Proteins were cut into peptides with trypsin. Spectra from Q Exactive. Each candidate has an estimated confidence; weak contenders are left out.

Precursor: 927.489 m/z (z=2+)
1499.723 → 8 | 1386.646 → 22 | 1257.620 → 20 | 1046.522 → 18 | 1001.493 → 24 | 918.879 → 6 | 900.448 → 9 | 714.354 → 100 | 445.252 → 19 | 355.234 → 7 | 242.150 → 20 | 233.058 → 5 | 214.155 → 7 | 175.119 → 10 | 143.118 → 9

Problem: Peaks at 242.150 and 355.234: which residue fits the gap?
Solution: The spacing of 113.084 matches leucine or isoleucine (L/I), whose residue mass is 113.084.

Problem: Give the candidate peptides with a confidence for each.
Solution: QILLEQQTSVPGDAAQR, secure, 99%

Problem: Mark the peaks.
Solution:
- 175.119: y1
- 445.252: y4
- 714.354: y7
- 900.448: y9
- 1001.493: y10
- 1257.620: y12
- 1386.646: y13
- 1499.723: y14
- 242.150: b2
- 355.234: b3
- 214.155: a2